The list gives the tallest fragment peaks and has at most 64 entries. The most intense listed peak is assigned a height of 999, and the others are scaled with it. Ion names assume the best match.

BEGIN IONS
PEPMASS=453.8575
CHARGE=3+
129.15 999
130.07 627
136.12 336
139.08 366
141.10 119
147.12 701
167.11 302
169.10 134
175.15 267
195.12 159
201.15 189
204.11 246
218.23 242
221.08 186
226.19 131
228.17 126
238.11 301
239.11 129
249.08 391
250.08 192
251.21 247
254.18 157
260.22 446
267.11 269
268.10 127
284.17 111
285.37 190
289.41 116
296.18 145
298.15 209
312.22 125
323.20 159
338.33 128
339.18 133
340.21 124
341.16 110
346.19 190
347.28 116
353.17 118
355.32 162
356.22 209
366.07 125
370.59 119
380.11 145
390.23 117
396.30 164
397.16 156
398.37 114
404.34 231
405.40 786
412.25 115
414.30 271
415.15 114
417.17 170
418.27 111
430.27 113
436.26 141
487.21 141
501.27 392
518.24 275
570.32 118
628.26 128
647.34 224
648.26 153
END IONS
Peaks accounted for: y1+ +K (147.12) | y2+ +A (218.23) | y4+ +GE (404.34) | y5+ +P (501.27) | y1-H2O+ (129.15) | b2-H3PO4+ (167.11) | b3-H3PO4+ (238.11)
Putative peptide: S(+79.97)PAEVKS(+79.97)PGEAK
Match probability: 99%
Mods: phosphorylation on S1 and phosphorylation on S7; Molecular formula: C51H88N14O25P2; Calculated mass: 1358.5520 Da; Precursor error: -1.0 ppm; Intensity explained: 22%; Protein's organism: Mus musculus; Observed mass: 1358.551 Da; Order taken from the database: S1-S7, G9-E10

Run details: Species of origin: Mus musculus. The instrument used was Orbitrap Fusion Lumos. Expect fragment mass errors of up to 0.5 m/z.